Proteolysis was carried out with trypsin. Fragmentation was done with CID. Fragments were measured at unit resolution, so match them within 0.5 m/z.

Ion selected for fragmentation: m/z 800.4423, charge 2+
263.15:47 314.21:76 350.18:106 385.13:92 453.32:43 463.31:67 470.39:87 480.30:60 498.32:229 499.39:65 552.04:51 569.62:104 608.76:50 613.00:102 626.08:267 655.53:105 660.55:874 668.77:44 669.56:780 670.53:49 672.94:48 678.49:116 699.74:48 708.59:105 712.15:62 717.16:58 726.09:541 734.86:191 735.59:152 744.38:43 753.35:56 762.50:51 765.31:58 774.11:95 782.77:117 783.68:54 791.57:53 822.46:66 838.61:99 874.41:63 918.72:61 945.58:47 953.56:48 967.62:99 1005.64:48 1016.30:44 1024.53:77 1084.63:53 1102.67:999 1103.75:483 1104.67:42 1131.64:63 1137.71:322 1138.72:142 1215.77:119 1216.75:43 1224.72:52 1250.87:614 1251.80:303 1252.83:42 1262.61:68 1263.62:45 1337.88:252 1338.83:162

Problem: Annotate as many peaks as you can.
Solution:
1102.67  y10
669.56  b13++
1250.87  b12
726.09  b14-H2O++
1103.75  y10 13C
1137.71  b11
1251.80  b12 13C
626.08  b12++
1337.88  b13
498.32  b5
1338.83  b13 13C
1138.72  b11 13C
1215.77  y11
350.18  y3
708.59  y13++
569.62  b11++
838.61  b8
967.62  b9
385.13  b4
470.39  a5
1024.53  b10
463.31  y4
499.39  b5 13C
918.72  y8
480.30  b5-H2O
791.57  precursor-H2O++
1084.63  y10-H2O
762.50  y7
552.04  y10++
672.94  y12++
1005.64  y9
263.15  y2
1216.75  y11 13C

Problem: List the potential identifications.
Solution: ALAELPSREGLLSML
ID confidence: confident, 99%

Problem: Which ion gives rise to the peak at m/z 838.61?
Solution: You are looking at b8 at m/z 838.61, which corresponds to the first 8 residues (ALAELPSR), charge 1+.

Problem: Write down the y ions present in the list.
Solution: y2, y3, y4, y7, y8, y9, y10, y11, y12 and y13.

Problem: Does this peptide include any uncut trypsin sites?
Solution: The chain stayed uncut after R8, which makes 1.